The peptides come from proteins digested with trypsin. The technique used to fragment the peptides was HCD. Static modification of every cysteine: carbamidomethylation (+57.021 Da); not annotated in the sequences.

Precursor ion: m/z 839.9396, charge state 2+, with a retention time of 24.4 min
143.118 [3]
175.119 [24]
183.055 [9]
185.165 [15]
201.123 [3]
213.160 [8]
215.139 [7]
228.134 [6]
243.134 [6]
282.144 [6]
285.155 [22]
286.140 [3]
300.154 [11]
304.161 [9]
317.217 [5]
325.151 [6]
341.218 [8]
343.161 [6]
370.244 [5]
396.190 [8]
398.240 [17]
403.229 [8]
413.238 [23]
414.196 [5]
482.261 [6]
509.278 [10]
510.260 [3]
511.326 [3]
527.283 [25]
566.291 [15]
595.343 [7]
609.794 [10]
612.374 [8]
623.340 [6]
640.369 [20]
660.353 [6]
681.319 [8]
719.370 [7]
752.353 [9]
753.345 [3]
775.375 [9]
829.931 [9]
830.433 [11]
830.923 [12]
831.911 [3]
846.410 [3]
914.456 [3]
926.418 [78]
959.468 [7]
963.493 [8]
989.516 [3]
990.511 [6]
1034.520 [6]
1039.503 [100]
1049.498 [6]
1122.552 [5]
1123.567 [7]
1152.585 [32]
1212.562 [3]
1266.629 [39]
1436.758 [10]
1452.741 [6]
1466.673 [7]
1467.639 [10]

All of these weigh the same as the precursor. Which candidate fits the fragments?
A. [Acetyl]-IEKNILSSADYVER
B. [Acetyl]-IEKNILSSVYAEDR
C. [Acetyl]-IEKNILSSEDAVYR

It's A: [Acetyl]-IEKNILSSADYVER.

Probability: 95%
What each peak is: 175.119: y1 | 201.123: internal LS | 228.134: internal NI | 304.161: y2 | 341.218: internal NIL | 403.229: y3 | 413.238: b3 | 527.283: b4 | 566.291: y4 | 612.374: a5 | 623.340: b5-NH3 | 640.369: b5 | 681.319: y5 | 752.353: y6 | 830.923: prec-H2O++ | 926.418: y8 | 1039.503: y9 | 1152.585: y10 | 1266.629: y11